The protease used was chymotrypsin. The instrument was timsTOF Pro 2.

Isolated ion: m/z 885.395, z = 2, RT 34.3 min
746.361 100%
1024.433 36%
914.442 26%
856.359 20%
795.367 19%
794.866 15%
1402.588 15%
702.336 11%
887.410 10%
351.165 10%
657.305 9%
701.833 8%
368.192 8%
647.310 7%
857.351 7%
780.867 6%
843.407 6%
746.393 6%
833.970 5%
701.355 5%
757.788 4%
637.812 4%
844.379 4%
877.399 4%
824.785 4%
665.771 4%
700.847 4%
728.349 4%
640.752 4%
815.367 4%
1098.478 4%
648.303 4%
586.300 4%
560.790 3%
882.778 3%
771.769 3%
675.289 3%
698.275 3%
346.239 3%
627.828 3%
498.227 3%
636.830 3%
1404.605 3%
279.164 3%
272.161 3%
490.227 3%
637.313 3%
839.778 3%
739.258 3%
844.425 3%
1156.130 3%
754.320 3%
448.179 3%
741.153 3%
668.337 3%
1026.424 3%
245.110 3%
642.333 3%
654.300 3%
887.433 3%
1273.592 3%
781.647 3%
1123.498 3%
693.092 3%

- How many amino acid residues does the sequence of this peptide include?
  Length: 15 residues.

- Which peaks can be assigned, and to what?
  m/z 637.313: b12 2+
m/z 637.812: b12 2+ M+1
m/z 675.289: int(PDFEW)
m/z 701.833: b13 2+
m/z 702.336: b13 2+ M+1
m/z 728.349: b7-H2O
m/z 746.361: b7
m/z 794.866: b14 2+
m/z 795.367: b14 2+ M+1
m/z 843.407: b8
m/z 856.359: y6
m/z 857.351: y6 M+1
m/z 914.442: b9
m/z 1024.433: y8
m/z 1123.498: y9
m/z 1273.592: b12
m/z 1402.588: b13

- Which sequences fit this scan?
  KC[Carbamidomethyl]EASAVPAPDFEWY
Confidence: high

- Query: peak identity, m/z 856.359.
  The peak at m/z 856.359 is the ion y6, which here means the last 6 residues (PDFEWY), charge 1+.